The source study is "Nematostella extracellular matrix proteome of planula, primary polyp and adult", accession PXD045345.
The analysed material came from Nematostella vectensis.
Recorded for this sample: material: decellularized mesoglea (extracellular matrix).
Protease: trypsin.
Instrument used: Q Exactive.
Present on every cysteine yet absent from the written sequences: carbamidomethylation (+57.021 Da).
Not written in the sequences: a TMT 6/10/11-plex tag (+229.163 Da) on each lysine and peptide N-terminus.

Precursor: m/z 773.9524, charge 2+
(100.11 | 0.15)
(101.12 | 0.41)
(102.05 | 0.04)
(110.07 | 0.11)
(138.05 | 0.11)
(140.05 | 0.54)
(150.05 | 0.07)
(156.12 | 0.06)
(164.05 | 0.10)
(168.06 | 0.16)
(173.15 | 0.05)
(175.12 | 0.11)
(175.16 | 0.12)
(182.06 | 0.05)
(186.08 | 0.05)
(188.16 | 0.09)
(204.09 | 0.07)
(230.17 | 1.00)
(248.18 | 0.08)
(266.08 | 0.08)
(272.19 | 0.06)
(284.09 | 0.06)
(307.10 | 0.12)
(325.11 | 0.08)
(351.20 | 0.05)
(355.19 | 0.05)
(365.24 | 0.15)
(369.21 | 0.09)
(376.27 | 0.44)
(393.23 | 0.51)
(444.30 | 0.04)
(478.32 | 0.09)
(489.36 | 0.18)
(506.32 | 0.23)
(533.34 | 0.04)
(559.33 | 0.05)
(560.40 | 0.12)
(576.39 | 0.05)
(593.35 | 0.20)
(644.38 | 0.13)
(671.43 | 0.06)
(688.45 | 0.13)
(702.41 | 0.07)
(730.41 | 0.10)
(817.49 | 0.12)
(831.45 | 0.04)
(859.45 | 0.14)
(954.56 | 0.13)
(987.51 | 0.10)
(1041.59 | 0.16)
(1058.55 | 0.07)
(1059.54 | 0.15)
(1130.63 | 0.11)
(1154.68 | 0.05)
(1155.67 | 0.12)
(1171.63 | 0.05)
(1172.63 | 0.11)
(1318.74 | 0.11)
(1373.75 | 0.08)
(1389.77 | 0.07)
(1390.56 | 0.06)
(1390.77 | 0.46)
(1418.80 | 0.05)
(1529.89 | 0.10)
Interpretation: YISHEQALK [99%]
Modified residues: only the fixed ones; Theoretical neutral mass: 1545.8921 Da; Backbone bonds with an ion: 8 of 8; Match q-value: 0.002; Observed mass: 1545.890 Da; Termini: one end was not made by the enzyme; Order not shown by the fragments: none
Interpreted peaks:
(100.11 | 0.15) unknown
(101.12 | 0.41) unknown
(102.05 | 0.04) immonium E
(110.07 | 0.11) immonium H
(138.05 | 0.11) unknown
(140.05 | 0.54) unknown
(150.05 | 0.07) unknown
(156.12 | 0.06) unknown
(164.05 | 0.10) unknown
(168.06 | 0.16) unknown
(173.15 | 0.05) unknown
(175.12 | 0.11) unknown
(175.16 | 0.12) unknown
(182.06 | 0.05) unknown
(186.08 | 0.05) unknown
(188.16 | 0.09) unknown
(204.09 | 0.07) unknown
(230.17 | 1.00) cleaved tag
(248.18 | 0.08) unknown
(266.08 | 0.08) unknown
(272.19 | 0.06) unknown
(284.09 | 0.06) unknown
(307.10 | 0.12) unknown
(325.11 | 0.08) unknown
(351.20 | 0.05) unknown
(355.19 | 0.05) unknown
(365.24 | 0.15) a(1)+
(369.21 | 0.09) unknown
(376.27 | 0.44) y(1)+
(393.23 | 0.51) b(1)+
(444.30 | 0.04) unknown
(478.32 | 0.09) a(2)+
(489.36 | 0.18) y(2)+
(506.32 | 0.23) b(2)+
(533.34 | 0.04) unknown
(559.33 | 0.05) unknown
(560.40 | 0.12) y(3)+
(576.39 | 0.05) unknown
(593.35 | 0.20) b(3)+
(644.38 | 0.13) unknown
(671.43 | 0.06) y(4)-NH3+
(688.45 | 0.13) y(4)+
(702.41 | 0.07) a(4)+
(730.41 | 0.10) b(4)+
(817.49 | 0.12) y(5)+
(831.45 | 0.04) a(5)+
(859.45 | 0.14) b(5)+
(954.56 | 0.13) y(6)+
(987.51 | 0.10) b(6)+
(1041.59 | 0.16) y(7)+
(1058.55 | 0.07) b(7)+
(1059.54 | 0.15) unknown
(1130.63 | 0.11) unknown
(1154.68 | 0.05) y(8)+
(1155.67 | 0.12) unknown
(1171.63 | 0.05) b(8)+
(1172.63 | 0.11) unknown
(1318.74 | 0.11) unknown
(1373.75 | 0.08) unknown
(1389.77 | 0.07) unknown
(1390.56 | 0.06) unknown
(1390.77 | 0.46) unknown
(1418.80 | 0.05) unknown
(1529.89 | 0.10) unknown